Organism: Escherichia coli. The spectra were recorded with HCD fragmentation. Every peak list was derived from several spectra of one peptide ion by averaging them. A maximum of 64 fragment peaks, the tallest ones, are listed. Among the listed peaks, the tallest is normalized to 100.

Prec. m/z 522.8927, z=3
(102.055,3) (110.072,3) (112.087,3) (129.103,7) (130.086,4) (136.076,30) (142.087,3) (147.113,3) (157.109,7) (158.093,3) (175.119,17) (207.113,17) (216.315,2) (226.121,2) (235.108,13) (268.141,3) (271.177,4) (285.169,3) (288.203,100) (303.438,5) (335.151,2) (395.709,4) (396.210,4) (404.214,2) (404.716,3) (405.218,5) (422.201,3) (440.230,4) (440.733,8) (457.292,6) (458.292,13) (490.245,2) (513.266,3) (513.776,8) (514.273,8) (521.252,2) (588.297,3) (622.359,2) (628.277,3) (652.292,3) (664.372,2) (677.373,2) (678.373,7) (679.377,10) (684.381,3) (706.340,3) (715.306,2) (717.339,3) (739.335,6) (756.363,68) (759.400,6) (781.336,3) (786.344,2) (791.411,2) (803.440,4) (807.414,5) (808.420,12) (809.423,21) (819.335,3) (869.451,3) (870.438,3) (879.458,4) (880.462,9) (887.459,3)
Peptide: SRDPGDSAEMM(ox)QAR
Reliability: likely, 80%
Other candidates: SRDPGDSAEM(ox)MQAR, long shot, 5%
Same sequence; the site is what is uncertain.
Protein match: 23S rRNA (guanine(745)-N(1))-methyltransferase (rlmA, P36999)
Ions assigned (top candidate): y1 at 175.119, y4 at 521.252, y5 at 652.292, y6 at 781.336, b6 at 628.277, b7 at 715.306, b8 at 786.344, y1-H2O at 157.109, y1-NH3 at 158.093, y5-CH4SO at 588.297, y6-CH4SO at 717.339, imm(E) at 102.055, imm(R-NH3) at 112.087